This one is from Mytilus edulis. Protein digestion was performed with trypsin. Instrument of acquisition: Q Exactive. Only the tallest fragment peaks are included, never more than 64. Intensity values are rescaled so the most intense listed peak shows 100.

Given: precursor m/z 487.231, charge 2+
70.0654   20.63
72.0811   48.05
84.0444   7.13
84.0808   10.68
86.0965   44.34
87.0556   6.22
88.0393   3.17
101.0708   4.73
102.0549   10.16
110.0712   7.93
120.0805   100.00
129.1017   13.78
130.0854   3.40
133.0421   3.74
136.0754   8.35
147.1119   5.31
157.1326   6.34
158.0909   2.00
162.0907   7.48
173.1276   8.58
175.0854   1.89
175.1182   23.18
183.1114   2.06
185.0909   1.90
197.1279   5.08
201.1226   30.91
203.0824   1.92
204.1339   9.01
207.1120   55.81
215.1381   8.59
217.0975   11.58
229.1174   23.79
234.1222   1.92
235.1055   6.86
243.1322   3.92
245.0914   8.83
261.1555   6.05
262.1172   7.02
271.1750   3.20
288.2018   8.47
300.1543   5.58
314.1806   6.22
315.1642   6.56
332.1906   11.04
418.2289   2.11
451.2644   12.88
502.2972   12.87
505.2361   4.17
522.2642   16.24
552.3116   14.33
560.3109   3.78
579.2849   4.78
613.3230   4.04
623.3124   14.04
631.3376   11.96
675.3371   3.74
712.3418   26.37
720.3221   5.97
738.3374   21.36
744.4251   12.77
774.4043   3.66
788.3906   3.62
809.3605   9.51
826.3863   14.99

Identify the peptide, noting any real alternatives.
1) FNC(cam)TYLR | near certain, 99%

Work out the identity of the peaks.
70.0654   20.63 [none]
72.0811   48.05 [none]
84.0444   7.13 [none]
84.0808   10.68 [none]
86.0965   44.34 [immonium L/I]
87.0556   6.22 [immonium N]
88.0393   3.17 [none]
101.0708   4.73 [none]
102.0549   10.16 [none]
110.0712   7.93 [none]
120.0805   100.00 [immonium F]
129.1017   13.78 [none]
130.0854   3.40 [none]
133.0421   3.74 [immonium C(cam)]
136.0754   8.35 [immonium Y]
147.1119   5.31 [none]
157.1326   6.34 [none]
158.0909   2.00 [y1-17]
162.0907   7.48 [none]
173.1276   8.58 [none]
175.0854   1.89 [none]
175.1182   23.18 [y1]
183.1114   2.06 [none]
185.0909   1.90 [none]
197.1279   5.08 [none]
201.1226   30.91 [none]
203.0824   1.92 [none]
204.1339   9.01 [none]
207.1120   55.81 [none]
215.1381   8.59 [none]
217.0975   11.58 [none]
229.1174   23.79 [none]
234.1222   1.92 [a2]
235.1055   6.86 [none]
243.1322   3.92 [none]
245.0914   8.83 [b2-17]
261.1555   6.05 [none]
262.1172   7.02 [b2]
271.1750   3.20 [y2-17]
288.2018   8.47 [y2]
300.1543   5.58 [none]
314.1806   6.22 [none]
315.1642   6.56 [none]
332.1906   11.04 [none]
418.2289   2.11 [none]
451.2644   12.88 [y3]
502.2972   12.87 [none]
505.2361   4.17 [none]
522.2642   16.24 [none]
552.3116   14.33 [y4]
560.3109   3.78 [none]
579.2849   4.78 [none]
613.3230   4.04 [none]
623.3124   14.04 [none]
631.3376   11.96 [none]
675.3371   3.74 [none]
712.3418   26.37 [y5]
720.3221   5.97 [none]
738.3374   21.36 [none]
744.4251   12.77 [none]
774.4043   3.66 [none]
788.3906   3.62 [none]
809.3605   9.51 [y6-17]
826.3863   14.99 [y6]

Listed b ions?
b2.

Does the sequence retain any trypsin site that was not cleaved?
None.